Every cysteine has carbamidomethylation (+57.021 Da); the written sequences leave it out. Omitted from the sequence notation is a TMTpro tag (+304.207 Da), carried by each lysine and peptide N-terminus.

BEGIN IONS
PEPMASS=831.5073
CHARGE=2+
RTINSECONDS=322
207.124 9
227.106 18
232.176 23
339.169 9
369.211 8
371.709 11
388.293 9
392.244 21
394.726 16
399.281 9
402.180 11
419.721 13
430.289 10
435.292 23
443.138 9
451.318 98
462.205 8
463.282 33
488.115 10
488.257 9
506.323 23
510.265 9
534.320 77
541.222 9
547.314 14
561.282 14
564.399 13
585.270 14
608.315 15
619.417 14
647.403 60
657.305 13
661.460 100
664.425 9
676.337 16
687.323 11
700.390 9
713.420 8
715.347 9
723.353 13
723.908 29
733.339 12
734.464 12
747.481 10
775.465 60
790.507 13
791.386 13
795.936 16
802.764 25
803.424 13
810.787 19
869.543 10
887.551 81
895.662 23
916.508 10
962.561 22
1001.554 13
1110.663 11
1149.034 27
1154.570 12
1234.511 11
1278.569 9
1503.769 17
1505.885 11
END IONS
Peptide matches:
1. SAALQPEPIK: confident
Mods: only the fixed ones
Molecular formula: C63[13C]14H130N14[15N]4O21
Monoisotopic mass: 1661.0009 Da
Intensity explained: 49%
Backbone bonds with an ion: 9 of 9
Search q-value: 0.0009
Source protein: Sortilin-related receptor (SORL1, Q92673)
Residues: 82-91
Organism: Homo sapiens
Measured neutral mass: 1661.000 Da
Ions assigned:
y3 661.46
y1 451.32
y5 887.55
b3 534.32
b5 775.47
b4 647.40
b2 463.28
a2 435.29
a3 506.32
b1 392.24
y2 564.40
y4 790.51
b7 1001.55
y5-H2O 869.54

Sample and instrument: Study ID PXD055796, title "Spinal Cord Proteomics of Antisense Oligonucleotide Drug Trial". The sample comes from Homo sapiens. Conditions of this sample: run type: fraction series; material: spinal cord tissue; extract: high-pH reversed-phase peptide fraction; fraction: 87. Enzyme used for proteolysis: trypsin. The measurements used Orbitrap Astral as the mass spectrometer and HCD for fragmentation.